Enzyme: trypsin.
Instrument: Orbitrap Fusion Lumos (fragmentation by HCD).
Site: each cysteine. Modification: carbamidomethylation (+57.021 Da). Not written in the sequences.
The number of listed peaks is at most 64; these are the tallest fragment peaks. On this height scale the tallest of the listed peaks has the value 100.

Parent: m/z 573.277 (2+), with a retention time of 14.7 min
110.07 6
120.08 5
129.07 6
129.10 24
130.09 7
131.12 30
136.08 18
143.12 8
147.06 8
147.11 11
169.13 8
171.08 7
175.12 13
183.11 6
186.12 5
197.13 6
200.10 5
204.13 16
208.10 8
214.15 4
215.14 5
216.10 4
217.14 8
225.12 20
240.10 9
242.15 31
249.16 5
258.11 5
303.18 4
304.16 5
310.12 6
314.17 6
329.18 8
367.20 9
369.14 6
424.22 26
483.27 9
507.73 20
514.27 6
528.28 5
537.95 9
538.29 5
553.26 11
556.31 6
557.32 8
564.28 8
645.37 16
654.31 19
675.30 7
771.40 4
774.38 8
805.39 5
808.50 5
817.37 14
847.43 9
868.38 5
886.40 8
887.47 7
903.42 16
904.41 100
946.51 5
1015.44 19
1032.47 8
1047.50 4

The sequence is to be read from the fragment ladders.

The precursor m/z of 573.277 at charge 2+ translates to a neutral mass of 1144.539 Da.

y ladder as read from the C-terminus, with water plus a proton (19.018) as the base:
y1 147.11: +128.09 = K
y2 204.13: +57.02 = G
y3 367.20: +163.07 = Y
y4 424.22: +57.02 = G
y5 553.26: +129.04 = E
y6 654.31: +101.05 = T
y7 817.37: +163.06 = Y
y8 904.41: +87.04 = S
y9 1032.47: +128.06 = Q
Going from the last y ion to the whole peptide (MH+): 113.08 = L/I

The b series is read from the N-terminus and starts from a proton (1.007):
b2 242.15: +241.14 = tentatively L/I + Q, order unknown
b3 329.18: +87.03 = S

The peptide assignment is LQSYTEGYGK, for which the calculated mass is 1144.540 Da. The steps do not tell L from I, so the letters chosen there are not shown by the ladders.

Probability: 0.99
Interpreted peaks:
147.11	y1
204.13	y2
367.20	y3
424.22	y4
553.26	y5
654.31	y6
817.37	y7
904.41	y8
1032.47	y9
242.15	b2
329.18	b3
129.10	y1-H2O
130.09	y1-NH3
186.12	y2-H2O
886.40	y8-H2O
1015.44	y9-NH3
507.73	y9-H2O++
225.12	b2-NH3
214.15	a2
564.28	prec-H2O++
216.10	internal-QS
136.08	immonium Y